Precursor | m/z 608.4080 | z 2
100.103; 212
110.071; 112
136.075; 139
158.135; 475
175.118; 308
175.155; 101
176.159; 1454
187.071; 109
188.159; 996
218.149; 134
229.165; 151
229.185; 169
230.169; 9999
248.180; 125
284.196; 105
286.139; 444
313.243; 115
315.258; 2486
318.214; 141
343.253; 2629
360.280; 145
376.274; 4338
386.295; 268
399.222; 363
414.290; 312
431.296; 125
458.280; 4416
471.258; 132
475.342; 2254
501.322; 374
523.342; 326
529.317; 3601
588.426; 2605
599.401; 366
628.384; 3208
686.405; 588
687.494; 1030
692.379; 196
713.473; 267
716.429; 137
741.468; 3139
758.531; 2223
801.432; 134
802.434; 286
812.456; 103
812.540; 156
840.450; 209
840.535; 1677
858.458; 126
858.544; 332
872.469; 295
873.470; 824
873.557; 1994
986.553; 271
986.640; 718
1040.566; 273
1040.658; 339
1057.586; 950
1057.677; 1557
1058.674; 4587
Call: (tmt)-IDAVLVK(tmt) (secure)
Chemical formula: C51[13C]8H104N10[15N]2O14
Theoretical neutral mass: 1214.8004 Da
Precursor mass error: +0.9 ppm
Bonds covered: 6 of 6
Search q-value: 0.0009
Protein: EF-hand domain-containing protein (NEMVEDRAFT_v1g160849, A7RN85)
Residues: 777-783
Order taken from the database: none
Assignments:
* 187.071 = internal DA
* 230.169 = tag ion
* 284.196 = internal AVL
* 286.139 = internal DAV
* 315.258 = a1
* 343.253 = b1
* 376.274 = y1
* 399.222 = internal DAVL
* 458.280 = b2
* 475.342 = y2
* 501.322 = a3
* 529.317 = b3
* 588.426 = y3
* 599.401 = parent-H2O++
* 628.384 = b4
* 687.494 = y4
* 713.473 = a5
* 741.468 = b5
* 758.531 = y5
* 812.540 = a6
* 840.535 = b6
* 873.557 = y6

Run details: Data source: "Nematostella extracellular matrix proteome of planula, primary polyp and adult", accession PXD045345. The origin of the sample is Nematostella vectensis. Sample conditions: material: decellularized mesoglea (extracellular matrix). Protease used: trypsin. Measurements were performed with Q Exactive as the instrument.